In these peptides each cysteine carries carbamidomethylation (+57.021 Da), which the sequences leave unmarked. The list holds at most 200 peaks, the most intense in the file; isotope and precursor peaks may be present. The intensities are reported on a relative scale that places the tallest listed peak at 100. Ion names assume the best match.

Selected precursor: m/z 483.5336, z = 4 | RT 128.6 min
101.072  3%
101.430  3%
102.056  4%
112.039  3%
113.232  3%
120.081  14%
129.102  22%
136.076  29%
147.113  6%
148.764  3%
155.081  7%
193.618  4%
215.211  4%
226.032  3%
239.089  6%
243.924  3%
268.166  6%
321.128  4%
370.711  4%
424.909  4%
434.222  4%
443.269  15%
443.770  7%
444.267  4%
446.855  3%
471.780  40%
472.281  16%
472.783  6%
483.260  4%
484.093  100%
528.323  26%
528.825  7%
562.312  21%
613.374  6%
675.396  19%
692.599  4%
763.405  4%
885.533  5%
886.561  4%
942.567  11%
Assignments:
147.113 y1+ +K
562.312 y4+ +VCR
675.396 y5+ +I
885.533 y7+ +PL
443.269 y7++
471.780 y8++ +G
528.323 y9++ +I
613.374 y11++ +GL
763.405 b7+
129.102 y1-H2O+
155.081 internal-GP
268.166 internal-IGP
136.076 imm. Y
443.770 y7++ iso1
444.267 y7++ iso2
472.281 y8++ iso1
472.783 y8++ iso2
528.825 y9++ iso1
Peptide candidates:
* VKDLYSGLIGPLIVCRK (0.99)
Modifications: only the fixed ones | Elemental formula: C88H151N23O23S | Intensity explained: 56% | Bonds covered: 8 of 16 | Protein match: Ceruloplasmin (Cp, Q61147) | Residues: 881-897 | Measured neutral mass: 1930.105 Da

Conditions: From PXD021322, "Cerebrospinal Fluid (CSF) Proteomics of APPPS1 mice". organism=Mus musculus. Digestion was done with trypsin. Data were collected with HCD fragmentation on Q Exactive.